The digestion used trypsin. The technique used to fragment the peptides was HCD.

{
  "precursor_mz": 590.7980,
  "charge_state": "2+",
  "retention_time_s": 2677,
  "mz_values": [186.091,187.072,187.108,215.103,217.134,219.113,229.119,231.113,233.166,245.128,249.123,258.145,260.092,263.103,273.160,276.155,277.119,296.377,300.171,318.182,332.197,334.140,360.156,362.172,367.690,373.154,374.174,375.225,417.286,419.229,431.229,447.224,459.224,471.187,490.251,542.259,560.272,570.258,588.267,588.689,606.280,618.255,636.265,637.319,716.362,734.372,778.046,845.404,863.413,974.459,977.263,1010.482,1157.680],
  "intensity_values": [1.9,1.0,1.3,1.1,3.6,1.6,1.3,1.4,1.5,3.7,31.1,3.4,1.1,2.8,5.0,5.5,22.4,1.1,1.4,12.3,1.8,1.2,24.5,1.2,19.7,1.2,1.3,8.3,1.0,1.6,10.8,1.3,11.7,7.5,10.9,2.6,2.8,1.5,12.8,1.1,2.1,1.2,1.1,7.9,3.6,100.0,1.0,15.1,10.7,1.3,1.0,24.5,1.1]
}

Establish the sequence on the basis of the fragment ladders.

The precursor at m/z 590.7980 with charge 2+ has a neutral mass of 1179.581 Da.

y ions: C-terminus first, starting mass water plus a proton (19.018):
y2 276.155: +257.137 = a gap that may be E + K, or R + T (this step gives no order)
y3 375.225: +99.070 = V
y4 490.251: +115.026 = D
y5 637.319: +147.068 = F
y6 734.372: +97.053 = P
y7 863.413: +129.041 = E
y8 1010.482: +147.069 = F
Going from the last y ion to the whole peptide (MH+): 170.11 = a gap that may be A + V, or G + L/I (this step gives no order)

b ions: N-terminus first, starting mass one proton (1.007):
b? 318.182: +317.175 = a gap (residues unknown)
b? 447.224: +129.042 = E

What the steps support is (170.11 Da)FEPFDV(257.137 Da); they leave the rest open.

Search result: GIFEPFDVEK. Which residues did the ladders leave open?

The gap of 170.11 is GI, calculated 170.106.
The gap of 257.137 is EK, calculated 257.138.
The whole peptide comes to 1179.581 Da, against 1179.581 measured.

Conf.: 99%
Assignments:
* 276.155 = y2
* 375.225 = y3
* 490.251 = y4
* 637.319 = y5
* 734.372 = y6
* 367.690 = y6(2+)
* 863.413 = y7
* 1010.482 = y8
* 318.182 = b3
* 447.224 = b4
* 258.145 = y2-H2O
* 716.362 = y6-H2O
* 845.404 = y7-H2O
* 300.171 = b3-H2O
* 419.229 = a4
* 187.108 = internal-DV-CO
* 215.103 = internal-DV
* 217.134 = internal-PF-CO
* 229.119 = internal-VE
* 245.128 = internal-PF
* 249.123 = internal-FE-CO
* 263.103 = internal-FD
* 277.119 = internal-FE
* 360.156 = internal-PFD
* 362.172 = internal-FDV
* 374.174 = internal-FEP
* 459.224 = internal-PFDV
* 588.267 = internal-PFDVE